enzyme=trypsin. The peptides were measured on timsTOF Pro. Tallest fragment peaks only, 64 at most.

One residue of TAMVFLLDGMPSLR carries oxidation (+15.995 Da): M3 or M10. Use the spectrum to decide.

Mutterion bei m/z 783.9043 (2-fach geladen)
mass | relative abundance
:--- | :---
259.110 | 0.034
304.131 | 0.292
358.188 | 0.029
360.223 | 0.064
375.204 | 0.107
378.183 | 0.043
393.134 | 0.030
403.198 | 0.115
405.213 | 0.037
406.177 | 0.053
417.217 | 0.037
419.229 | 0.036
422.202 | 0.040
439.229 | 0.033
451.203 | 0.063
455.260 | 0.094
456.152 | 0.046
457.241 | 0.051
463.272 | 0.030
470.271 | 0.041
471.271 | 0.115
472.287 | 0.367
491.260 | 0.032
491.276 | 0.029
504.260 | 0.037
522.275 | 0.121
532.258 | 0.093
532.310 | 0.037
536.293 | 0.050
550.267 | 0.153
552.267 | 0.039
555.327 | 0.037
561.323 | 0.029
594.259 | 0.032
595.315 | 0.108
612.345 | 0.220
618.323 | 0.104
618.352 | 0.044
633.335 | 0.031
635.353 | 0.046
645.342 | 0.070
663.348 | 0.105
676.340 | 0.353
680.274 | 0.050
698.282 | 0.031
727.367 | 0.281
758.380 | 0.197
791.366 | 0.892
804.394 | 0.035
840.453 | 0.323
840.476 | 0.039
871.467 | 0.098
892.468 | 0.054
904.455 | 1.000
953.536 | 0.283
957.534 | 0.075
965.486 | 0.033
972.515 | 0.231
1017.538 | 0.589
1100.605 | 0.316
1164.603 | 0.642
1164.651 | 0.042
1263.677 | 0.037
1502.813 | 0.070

The modification resides on M10; written in full, TAMVFLLDGM[+15.9949]PSLR. ion(s): y7 at 791.366, y8 at 904.455 and y10 at 1164.603 | fits: M10 | does not fit: M3.

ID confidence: very strong
Marked peaks: 304.131 (b3); 375.204 (a4); 378.183 (MVF internal); 403.198 (b4); 455.260 (y4-NH3); 472.287 (y4); 522.275 (a5); 532.258 (b5-H2O); 550.267 (b5); 612.345 (y6-CH4SO); 635.353 (a6); 645.342 (b6-H2O); 663.348 (b6); 676.340 (y6); 727.367 (y7-CH4SO); 791.366 (y7); 840.453 (y8-CH4SO); 904.455 (y8); 953.536 (y9-CH4SO); 1017.538 (y9); 1100.605 (y10-CH4SO); 1164.603 (y10); 1263.677 (y11)